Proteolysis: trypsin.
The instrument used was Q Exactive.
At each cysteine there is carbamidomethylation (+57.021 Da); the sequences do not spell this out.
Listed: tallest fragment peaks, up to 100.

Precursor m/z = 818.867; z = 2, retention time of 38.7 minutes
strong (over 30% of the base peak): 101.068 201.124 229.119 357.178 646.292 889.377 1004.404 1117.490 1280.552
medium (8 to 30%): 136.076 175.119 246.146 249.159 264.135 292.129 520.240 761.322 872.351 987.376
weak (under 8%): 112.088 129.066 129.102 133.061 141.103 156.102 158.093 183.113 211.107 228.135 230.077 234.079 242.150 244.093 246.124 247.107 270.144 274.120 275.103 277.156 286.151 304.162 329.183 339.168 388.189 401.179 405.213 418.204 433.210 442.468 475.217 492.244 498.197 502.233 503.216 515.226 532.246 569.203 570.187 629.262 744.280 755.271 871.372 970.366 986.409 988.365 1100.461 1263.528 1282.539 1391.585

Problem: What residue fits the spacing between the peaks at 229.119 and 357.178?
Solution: With a residue mass of 128.059, glutamine (Q) matches the gap of 128.059.

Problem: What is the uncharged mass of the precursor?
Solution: The m/z less the proton mass (1.00728), all multiplied by 2, is 1635.719 Da.

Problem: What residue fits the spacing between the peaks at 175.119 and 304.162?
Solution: Gap of 129.043 observed, consistent with residue mass 129.043 for glutamate (E).

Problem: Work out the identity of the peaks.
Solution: 112.088 imm(R-NH3) | 136.076 imm(Y) | 158.093 y1-NH3 | 175.119 y1 | 201.124 a2 | 211.107 b2-H2O | 229.119 b2 | 230.077 int. DN | 242.150 int. LQ | 244.093 int. DQ | 249.159 int. YI-CO | 264.135 int. QY-CO | 277.156 int. YI | 286.151 y2-H2O | 292.129 int. QY | 304.162 y2 | 329.183 a3 | 339.168 b3-H2O | 357.178 b3 | 401.179 y3-NH3 | 405.213 int. LQY | 418.204 y3 | 492.244 a4 | 502.233 b4-H2O | 503.216 b4-NH3 | 515.226 y4-NH3 | 520.240 b4 | 532.246 y4 | 629.262 y5-NH3 | 646.292 y5 | 761.322 y6 | 871.372 y7-H2O | 872.351 y7-NH3 | 889.377 y7 | 987.376 y8-NH3 | 1004.404 y8 | 1100.461 y9-NH3 | 1117.490 y9 | 1263.528 y10-NH3 | 1280.552 y10 | 1391.585 y11-NH3

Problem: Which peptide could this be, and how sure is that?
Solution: DLQYIDQDNNNER
Estimated confidence: 99%
Close rivals: none close